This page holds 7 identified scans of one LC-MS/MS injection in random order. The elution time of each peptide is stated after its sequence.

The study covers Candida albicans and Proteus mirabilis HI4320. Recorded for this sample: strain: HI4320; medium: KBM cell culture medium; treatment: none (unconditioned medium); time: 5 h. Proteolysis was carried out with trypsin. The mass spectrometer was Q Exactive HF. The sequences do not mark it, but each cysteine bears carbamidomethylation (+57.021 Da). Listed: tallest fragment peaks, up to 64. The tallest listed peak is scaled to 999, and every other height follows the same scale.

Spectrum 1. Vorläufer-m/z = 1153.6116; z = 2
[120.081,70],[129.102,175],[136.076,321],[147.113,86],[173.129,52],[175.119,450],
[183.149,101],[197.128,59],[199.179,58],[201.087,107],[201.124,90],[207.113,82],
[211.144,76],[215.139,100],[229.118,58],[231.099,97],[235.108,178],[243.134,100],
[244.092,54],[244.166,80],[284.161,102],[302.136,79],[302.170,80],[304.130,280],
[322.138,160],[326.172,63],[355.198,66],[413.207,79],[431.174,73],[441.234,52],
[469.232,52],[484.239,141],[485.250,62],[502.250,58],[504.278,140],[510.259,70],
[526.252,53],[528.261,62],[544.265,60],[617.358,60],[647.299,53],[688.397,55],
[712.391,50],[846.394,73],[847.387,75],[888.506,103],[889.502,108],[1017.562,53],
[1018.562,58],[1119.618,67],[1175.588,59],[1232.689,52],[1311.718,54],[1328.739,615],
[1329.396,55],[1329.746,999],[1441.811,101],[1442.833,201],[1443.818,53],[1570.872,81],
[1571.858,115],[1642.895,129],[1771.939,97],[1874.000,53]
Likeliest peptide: YASLTEAELPLTESLALTIDR
Confidence: very high, 99%
What each peak is: immonium Y = 136.076, y1 = 175.119, a2 = 207.113, b2 = 235.108, internal SLT-18 = 284.161, internal TEA = 302.136, internal SLT = 302.170, b3-18 = 304.130, b3 = 322.138, internal TEAE = 431.174, internal PLTE = 441.234, y4 = 504.278, y5 = 617.358, b6-18 = 647.299, y6 = 688.397, b8-18 = 847.387, y8 = 888.506, y9 = 1017.562, y9 iso1 = 1018.562, y12-17 = 1311.718, y12 = 1328.739, y12 iso1 = 1329.746, y13 = 1441.811, y14 = 1570.872
Recorded at 168.8 min

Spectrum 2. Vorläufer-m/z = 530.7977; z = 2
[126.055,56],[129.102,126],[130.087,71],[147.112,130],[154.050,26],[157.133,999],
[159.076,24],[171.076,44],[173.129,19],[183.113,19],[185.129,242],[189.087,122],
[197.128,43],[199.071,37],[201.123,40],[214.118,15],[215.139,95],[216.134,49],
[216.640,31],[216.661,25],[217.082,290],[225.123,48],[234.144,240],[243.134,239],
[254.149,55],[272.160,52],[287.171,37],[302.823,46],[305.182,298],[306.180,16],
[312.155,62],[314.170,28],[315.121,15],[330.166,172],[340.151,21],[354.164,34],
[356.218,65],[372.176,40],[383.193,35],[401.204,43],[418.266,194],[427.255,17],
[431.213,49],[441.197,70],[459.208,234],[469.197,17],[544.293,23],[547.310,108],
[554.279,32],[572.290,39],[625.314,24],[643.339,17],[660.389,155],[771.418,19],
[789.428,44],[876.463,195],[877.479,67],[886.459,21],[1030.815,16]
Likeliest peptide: ALSELEIASK
Confidence: very high, 99%
What each peak is: y1-18 = 129.102, y1-17 = 130.087, y1 = 147.112, a2 = 157.133, internal AS = 159.076, internal LS-28 = 173.129, internal LS-18 = 183.113, b2 = 185.129, internal SE-28 = 189.087, internal SE-18 = 199.071, internal LS = 201.123, internal EL-28 = 215.139, y2-18 = 216.134, internal SE = 217.082, internal EL-18 = 225.123, y2 = 234.144, internal EL = 243.134, b3-18 = 254.149, b3 = 272.160, y3-18 = 287.171, y3 = 305.182, internal LSE-18 = 312.155, internal EIA = 314.170, internal LSE = 330.166, internal ELE-18 = 354.164, internal LEI = 356.218, internal ELE = 372.176, b4-18 = 383.193, b4 = 401.204, y4 = 418.266, internal LEIA = 427.255, internal SELE = 459.208, y5 = 547.310, b6-18 = 625.314, b6 = 643.339, y6 = 660.389, y7-18 = 771.418, y7 = 789.428, y8 = 876.463
Recorded at 48.9 min

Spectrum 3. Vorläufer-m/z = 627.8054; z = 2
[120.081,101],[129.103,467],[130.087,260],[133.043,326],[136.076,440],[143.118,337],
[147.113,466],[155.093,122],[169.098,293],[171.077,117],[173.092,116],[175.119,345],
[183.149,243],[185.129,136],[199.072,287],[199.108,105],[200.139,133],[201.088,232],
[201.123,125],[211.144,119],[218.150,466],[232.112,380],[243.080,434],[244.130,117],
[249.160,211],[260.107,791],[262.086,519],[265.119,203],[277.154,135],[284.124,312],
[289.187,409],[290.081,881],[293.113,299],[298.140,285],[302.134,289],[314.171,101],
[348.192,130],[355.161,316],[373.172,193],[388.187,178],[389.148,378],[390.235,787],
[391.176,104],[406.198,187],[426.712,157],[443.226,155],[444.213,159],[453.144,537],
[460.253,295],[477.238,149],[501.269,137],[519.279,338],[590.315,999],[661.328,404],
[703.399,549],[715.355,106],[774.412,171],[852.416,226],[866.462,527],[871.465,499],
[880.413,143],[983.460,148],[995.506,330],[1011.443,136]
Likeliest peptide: VCEYIAETAAK
Confidence: very high, 99%
What each peak is: y1-18 = 129.103, y1-17 = 130.087, immonium C(cam) = 133.043, immonium Y = 136.076, y1 = 147.113, y2-18 = 200.139, y2-17 = 201.123, y2 = 218.150, a2 = 232.112, internal TAA = 244.130, b2 = 260.107, internal AET-18 = 284.124, y3 = 289.187, internal AET = 302.134, internal IAE = 314.171, internal YIA = 348.192, internal AETA = 373.172, internal EYI-18 = 388.187, b3 = 389.148, y4 = 390.235, internal EYI = 406.198, internal CEY = 453.144, internal EYIA = 477.238, y5-18 = 501.269, y5 = 519.279, y6 = 590.315, y7 = 703.399, y8 = 866.462, y9 = 995.506
Recorded at 33.2 min

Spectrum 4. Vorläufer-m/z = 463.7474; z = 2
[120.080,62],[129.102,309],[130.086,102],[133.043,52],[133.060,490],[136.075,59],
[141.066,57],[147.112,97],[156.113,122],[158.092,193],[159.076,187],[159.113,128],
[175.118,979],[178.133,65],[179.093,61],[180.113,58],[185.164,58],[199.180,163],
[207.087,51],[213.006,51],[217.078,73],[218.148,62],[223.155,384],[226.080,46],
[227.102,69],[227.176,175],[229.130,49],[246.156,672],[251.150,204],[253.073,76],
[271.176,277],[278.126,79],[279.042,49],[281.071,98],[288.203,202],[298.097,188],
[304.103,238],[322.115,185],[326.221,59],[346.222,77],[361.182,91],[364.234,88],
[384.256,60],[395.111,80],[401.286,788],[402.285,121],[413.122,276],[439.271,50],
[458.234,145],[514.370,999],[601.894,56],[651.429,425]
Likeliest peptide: DCHIILR
Confidence: very high, 99%
What each peak is: immonium C(cam) = 133.043, y1-17 = 158.092, y1 = 175.118, internal II-28 = 199.180, internal HI-28 = 223.155, internal II = 227.176, internal HI = 251.150, y2-17 = 271.176, y2 = 288.203, internal CH = 298.097, y5^2 = 326.221, internal HII = 364.234, y3-17 = 384.256, b3-18 = 395.111, y3 = 401.286, b3 = 413.122, y4 = 514.370, y5 = 651.429
Recorded at 27.1 min

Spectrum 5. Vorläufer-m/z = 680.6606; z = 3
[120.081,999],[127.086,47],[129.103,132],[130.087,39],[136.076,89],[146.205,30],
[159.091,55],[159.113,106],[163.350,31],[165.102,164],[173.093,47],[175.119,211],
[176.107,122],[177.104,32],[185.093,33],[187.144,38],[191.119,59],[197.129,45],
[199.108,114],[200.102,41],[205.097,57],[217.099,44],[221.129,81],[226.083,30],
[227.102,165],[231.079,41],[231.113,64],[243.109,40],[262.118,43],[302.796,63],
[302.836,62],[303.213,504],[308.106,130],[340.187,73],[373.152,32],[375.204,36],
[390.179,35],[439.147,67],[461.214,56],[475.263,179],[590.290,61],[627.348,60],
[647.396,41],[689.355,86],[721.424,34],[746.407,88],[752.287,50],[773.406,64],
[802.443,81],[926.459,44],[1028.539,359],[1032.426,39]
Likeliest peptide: FCMAQNFLPEIVDGDKR
Confidence: very high, 99%
What each peak is: immonium F = 120.081, y1 = 175.119, internal PE-28 = 199.108, internal AQ = 200.102, internal PE = 227.102, internal QN = 243.109, internal NF = 262.118, y2 = 303.213, b2 = 308.106, internal LPE = 340.187, internal NFL = 375.204, internal QNF = 390.179, b3 = 439.147, internal AQNF = 461.214, y4 = 475.263, y5 = 590.290, y6 = 689.355, b6 = 752.287, y7 = 802.443, y9 = 1028.539
Recorded at 141.6 min

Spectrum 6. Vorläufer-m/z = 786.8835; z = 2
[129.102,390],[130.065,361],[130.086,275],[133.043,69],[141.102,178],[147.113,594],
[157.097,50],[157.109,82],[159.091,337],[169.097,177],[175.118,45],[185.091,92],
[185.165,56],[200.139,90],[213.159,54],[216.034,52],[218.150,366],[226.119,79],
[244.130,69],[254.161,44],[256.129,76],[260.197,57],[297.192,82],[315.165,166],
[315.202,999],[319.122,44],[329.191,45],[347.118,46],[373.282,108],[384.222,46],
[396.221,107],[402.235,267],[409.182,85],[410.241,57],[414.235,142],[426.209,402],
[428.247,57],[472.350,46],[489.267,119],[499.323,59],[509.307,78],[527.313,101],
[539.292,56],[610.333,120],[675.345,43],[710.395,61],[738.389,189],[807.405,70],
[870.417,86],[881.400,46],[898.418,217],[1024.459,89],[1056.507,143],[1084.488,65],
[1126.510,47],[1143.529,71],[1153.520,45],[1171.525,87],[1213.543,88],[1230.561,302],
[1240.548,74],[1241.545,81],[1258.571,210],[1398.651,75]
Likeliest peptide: RPGDIAQCWSSPAK
Confidence: very high, 99%
What each peak is: y1-18 = 129.102, y1-17 = 130.086, immonium C(cam) = 133.043, internal PA-28 = 141.102, y1 = 147.113, internal SP-28 = 157.097, immonium W = 159.091, internal PA = 169.097, internal SP = 185.091, y2-18 = 200.139, y2 = 218.150, b2 = 254.161, internal SPA = 256.129, y3-18 = 297.192, y3 = 315.202, internal CW-28 = 319.122, internal CW = 347.118, y4-18 = 384.222, y4 = 402.235, b4-17 = 409.182, b4 = 426.209, y5 = 489.267, b5 = 539.292, b6 = 610.333, y6 = 675.345, a7 = 710.395, b7 = 738.389, b8-17 = 881.400, b8 = 898.418, a9 = 1056.507, b9 = 1084.488, a10 = 1143.529, b10-18 = 1153.520, b10 = 1171.525, a11 = 1230.561, b11-18 = 1240.548, b11-17 = 1241.545, b11 = 1258.571, y13-18 = 1398.651
Recorded at 39.2 min

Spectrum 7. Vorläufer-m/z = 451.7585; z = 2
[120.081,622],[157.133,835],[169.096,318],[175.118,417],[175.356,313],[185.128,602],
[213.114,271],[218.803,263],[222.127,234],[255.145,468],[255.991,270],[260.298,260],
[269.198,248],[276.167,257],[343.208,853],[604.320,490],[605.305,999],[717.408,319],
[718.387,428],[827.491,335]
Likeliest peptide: IAIFDAPR
Confidence: very high, 98%
What each peak is: immonium F = 120.081, a2 = 157.133, internal AP = 169.096, y1 = 175.118, b2 = 185.128, y2-17 = 255.145, y3 = 343.208, y5 = 605.305, y6 = 718.387
Recorded at 63.2 min